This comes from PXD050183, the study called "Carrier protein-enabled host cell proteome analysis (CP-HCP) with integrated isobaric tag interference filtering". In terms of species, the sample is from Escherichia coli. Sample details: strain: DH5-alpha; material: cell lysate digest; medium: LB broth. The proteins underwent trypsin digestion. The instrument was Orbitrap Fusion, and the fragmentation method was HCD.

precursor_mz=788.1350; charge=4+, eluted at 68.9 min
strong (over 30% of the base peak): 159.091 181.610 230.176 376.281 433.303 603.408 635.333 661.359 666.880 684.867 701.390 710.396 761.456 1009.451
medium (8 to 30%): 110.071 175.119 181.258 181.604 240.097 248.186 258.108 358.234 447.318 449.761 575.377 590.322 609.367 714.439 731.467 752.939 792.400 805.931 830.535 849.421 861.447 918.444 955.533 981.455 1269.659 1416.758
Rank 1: [TMT6plex]-QTMAMGC[Carbamidomethyl]WSEQELVGEQGHWQAK[TMT6plex]
Certainty: 99%
Molecular formula: C130[13C]8H211N35[15N]2O41S3; Precursor error: +5.5 ppm; Source protein: UDP-N-acetylmuramate--L-alanyl-gamma-D-glutamyl-meso-2,6-diaminoheptandioate ligase (mpl, P37773); Measured neutral mass: 3148.511 Da
Ion assignments: y1 (376.28), y2 (447.32), y3 (575.38), y4 (761.46), y5^2 (449.76), y6 (955.53), y9 (1269.66), y9^2 (635.33), y10^2 (684.87), y12^2 (805.93), b1 (358.23), b3 (590.32), b4 (661.36), b5 (792.40), b6 (849.42), b7 (1009.45), y13-NH3^2 (861.45), a7 (981.46), EQ-H2O internal (240.10), EQ internal (258.11), immonium H (110.07), immonium W (159.09)